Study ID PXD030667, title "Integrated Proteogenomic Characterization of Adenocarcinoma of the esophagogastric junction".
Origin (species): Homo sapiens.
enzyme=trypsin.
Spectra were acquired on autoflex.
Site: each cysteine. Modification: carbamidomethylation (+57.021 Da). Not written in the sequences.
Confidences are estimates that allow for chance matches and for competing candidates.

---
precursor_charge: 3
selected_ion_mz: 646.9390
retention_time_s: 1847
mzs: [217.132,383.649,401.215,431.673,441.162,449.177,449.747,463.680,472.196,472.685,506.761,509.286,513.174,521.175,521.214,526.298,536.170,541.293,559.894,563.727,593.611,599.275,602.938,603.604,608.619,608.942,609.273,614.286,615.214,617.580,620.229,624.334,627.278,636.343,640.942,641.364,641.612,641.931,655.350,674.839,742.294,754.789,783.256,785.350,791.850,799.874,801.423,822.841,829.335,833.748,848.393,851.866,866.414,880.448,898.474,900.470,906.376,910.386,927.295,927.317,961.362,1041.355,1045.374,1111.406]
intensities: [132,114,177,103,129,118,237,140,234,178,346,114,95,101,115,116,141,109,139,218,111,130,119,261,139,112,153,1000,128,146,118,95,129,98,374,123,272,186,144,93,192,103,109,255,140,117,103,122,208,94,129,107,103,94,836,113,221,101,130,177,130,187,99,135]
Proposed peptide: KDEES(ph)GGGSNPFQHLEK, favoured; or KDEESGGGS(ph)NPFQHLEK, outside chance
Localization is not certain.
Observed mass: 1937.795 Da
Matched peaks, taking the likeliest candidate: [(401.215, "y6^2+"), (449.747, "y7^2+"), (472.196, "b10-H3PO4^2+"), (506.761, "y8^2+"), (521.175, "b10^2+"), (526.298, "y4"), (614.286, "precursor-H3PO4^3+"), (636.343, "y5-H2O"), (640.942, "precursor-H2O^3+"), (742.294, "b8-H3PO4"), (783.256, "b7"), (801.423, "y6"), (829.335, "b9-H3PO4"), (898.474, "y7"), (927.317, "b9"), (1041.355, "b10")]